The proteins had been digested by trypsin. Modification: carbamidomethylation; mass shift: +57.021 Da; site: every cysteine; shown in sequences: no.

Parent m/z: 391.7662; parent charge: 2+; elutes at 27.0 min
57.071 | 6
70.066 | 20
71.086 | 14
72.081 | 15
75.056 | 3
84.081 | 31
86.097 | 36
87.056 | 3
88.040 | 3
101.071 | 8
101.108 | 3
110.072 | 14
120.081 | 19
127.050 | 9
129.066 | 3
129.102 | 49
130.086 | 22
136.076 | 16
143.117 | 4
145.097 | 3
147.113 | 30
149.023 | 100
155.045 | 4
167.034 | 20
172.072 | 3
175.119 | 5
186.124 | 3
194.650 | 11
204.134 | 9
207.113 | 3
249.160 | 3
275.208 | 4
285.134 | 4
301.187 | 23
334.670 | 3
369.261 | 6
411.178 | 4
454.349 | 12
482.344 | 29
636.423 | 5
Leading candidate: RLVIPGK - 90%
Modified residues: none | Chemical formula: C36H67N11O8 | Calculated monoisotopic mass: 781.5174 Da | Precursor mass error: +0.6 ppm
Assigned peaks: 129.102 = y1-H2O, 86.097 = Imm-L/I, 84.081 = Imm-K-NH3, 147.113 = y1, 482.344 = b4, 301.187 = y3, 130.086 = y1-NH3, 70.066 = Imm-P, 72.081 = Imm-V, 454.349 = a4, 204.134 = y2, 369.261 = b3, 636.423 = b6, 186.124 = y2-H2O, 101.108 = Imm-K